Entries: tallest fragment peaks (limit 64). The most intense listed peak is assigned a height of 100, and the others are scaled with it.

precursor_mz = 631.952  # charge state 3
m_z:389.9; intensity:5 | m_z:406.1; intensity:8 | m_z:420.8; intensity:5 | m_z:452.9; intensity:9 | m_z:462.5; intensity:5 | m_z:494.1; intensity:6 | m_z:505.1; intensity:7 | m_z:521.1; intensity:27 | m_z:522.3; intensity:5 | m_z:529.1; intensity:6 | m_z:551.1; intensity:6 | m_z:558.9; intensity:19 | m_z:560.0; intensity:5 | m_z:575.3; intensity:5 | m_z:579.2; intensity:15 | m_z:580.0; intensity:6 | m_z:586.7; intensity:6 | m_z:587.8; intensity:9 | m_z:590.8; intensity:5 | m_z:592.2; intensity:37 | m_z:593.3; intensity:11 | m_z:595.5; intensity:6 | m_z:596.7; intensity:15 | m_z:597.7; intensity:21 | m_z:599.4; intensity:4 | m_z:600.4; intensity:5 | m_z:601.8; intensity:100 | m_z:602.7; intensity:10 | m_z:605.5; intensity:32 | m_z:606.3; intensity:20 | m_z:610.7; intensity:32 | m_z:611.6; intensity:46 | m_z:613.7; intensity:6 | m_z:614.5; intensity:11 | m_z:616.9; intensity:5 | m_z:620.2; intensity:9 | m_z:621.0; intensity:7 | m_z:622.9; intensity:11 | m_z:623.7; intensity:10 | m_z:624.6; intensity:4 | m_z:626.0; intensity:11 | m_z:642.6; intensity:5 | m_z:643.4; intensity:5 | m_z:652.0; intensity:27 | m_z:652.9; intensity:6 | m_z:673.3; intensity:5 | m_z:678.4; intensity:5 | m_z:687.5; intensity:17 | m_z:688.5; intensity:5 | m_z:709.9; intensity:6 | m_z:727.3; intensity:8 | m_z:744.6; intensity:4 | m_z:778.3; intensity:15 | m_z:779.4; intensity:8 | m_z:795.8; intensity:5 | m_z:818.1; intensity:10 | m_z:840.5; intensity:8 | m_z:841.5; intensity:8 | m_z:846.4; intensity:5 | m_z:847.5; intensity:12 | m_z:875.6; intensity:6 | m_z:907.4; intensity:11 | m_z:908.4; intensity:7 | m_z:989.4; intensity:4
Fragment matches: 406.1: y(3)+; 420.8: b(8)++; 521.1: y(4)+; 522.3: y(4)+ M+1; 558.9: b(10)++; 592.2: y(5)+; 593.3: y(5)+ M+1; 599.4: b(6)+; 626.0: precursor-H2O+++; 652.0: b(11)++; 687.5: b(12)++; 727.3: b(7)+; 778.3: y(6)+; 779.4: y(6)+ M+1; 840.5: b(8)+; 847.5: y(14)++; 907.4: y(7)+; 908.4: y(7)+ M+1
Putative peptide: LSGHFGQLM[Oxidation]EWADAC[Carbamidomethyl]R [0.99]
Modified residues: oxidation on M9 and carbamidomethylation on C15 | Calculated monoisotopic mass: 1892.8298 Da

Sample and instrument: Sample origin: Eubacterium limosum. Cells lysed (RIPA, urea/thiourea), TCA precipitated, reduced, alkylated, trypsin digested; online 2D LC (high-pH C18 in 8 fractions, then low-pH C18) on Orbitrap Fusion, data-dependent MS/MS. Recorded for this sample: strain: ATCC 8486; genome: CP019962.1; material: cells; treatment: gamma-butyrobetaine as growth substrate; dose: 50 mM; medium: defined anaerobic low salt medium. The digesting enzyme was trypsin. These spectra were measured on Orbitrap Fusion. Expect fragment mass errors of up to 0.5 m/z.